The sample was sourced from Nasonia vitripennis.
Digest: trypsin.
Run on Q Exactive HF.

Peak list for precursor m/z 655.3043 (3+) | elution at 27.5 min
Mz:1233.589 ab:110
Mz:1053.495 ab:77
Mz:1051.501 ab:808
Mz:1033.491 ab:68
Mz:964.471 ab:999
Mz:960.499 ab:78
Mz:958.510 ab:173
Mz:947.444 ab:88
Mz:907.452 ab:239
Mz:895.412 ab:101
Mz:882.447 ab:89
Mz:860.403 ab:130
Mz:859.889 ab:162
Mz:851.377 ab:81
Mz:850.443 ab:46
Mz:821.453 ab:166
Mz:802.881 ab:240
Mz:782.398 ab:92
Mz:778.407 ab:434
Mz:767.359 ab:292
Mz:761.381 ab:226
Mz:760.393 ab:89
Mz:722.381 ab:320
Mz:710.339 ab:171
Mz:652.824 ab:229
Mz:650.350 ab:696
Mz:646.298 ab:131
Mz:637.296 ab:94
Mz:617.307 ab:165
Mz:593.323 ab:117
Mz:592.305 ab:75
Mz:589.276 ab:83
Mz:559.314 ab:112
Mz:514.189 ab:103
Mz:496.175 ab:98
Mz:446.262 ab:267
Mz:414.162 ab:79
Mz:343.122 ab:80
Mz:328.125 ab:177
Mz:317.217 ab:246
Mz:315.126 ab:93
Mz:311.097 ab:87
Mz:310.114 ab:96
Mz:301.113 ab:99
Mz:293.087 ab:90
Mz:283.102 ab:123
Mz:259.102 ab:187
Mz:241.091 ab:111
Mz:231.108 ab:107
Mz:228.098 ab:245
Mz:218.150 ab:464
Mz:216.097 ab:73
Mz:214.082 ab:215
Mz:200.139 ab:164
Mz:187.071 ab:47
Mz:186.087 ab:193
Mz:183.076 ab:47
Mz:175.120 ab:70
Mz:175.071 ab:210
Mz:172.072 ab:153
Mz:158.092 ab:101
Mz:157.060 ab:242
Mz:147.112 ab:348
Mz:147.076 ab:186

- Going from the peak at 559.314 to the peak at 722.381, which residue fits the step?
  Peak-to-peak difference 163.067; matches tyrosine (Y), residue mass 163.063.

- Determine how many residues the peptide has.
  19 residues long.

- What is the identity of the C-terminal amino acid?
  K = lysine.

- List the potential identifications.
    SSANANDAGSMHVYGQQVK (high)

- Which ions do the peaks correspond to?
  147.112	y1
722.381	y6
767.359	y14++
228.098	b3-H2O
157.060	b2-H2O
802.881	y15++
652.824	y12++
175.071	b2
147.076	a2
958.510	y8
710.339	y13++
821.453	y7
617.307	y11++
859.889	y16++
559.314	y5
1233.589	y11
895.412	y17++
301.113	internal AND
851.377	y16-NH3++
343.122	b4-NH3
414.162	b5-NH3
216.097	internal AGS
Another precursor seems to contribute: GGGSSGEQGFEVAK [z=2] - b3 172.072, y2 218.150, b4 259.102, y3 317.217, y4 446.262, y6 650.350, y7 778.407, y8 907.452, y9 964.471, y10 1051.501